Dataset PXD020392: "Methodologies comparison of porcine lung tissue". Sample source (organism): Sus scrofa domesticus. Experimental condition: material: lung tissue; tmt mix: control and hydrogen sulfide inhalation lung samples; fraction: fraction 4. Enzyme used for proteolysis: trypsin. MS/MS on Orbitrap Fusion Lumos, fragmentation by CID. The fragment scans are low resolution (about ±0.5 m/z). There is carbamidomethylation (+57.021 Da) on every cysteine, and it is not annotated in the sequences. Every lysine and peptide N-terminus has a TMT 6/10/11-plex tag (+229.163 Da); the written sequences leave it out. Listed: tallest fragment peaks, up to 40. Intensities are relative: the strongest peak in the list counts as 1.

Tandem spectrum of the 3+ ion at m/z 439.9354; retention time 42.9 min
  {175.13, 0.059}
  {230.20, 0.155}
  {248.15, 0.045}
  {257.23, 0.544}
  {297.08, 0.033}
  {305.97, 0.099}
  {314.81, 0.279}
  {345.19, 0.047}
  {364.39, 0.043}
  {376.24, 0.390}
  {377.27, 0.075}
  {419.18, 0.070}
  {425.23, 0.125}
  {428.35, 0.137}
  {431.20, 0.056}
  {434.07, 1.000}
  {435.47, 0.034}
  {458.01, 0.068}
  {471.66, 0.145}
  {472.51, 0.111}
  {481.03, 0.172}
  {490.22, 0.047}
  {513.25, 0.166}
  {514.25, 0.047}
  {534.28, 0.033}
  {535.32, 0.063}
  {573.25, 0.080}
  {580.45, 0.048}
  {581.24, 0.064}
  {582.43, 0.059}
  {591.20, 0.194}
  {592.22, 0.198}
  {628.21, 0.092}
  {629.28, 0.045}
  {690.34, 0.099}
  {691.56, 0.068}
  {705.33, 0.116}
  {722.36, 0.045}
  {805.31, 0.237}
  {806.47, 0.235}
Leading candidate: IFTVDHK (0.99)
Formula: C56[13C]8H102N12[15N]2O15; Mass error: -1.1 ppm; Intensity explained: 62%; Cleavages seen: 5 of 6; Measured neutral mass: 1316.784 Da; Order taken from the database: I1-F2
What each peak is: 257.23 is y2++ | 314.81 is y3++ | 364.39 is y4++ | 376.24 is y1 | 377.27 is y1 iso1 | 434.07 is precursor-H2O+++ | 471.66 is b6++ | 490.22 is b2 | 513.25 is y2 | 514.25 is y2 iso1 | 573.25 is b3-H2O | 591.20 is b3 | 628.21 is y3 | 629.28 is y3 iso1 | 690.34 is b4 | 805.31 is b5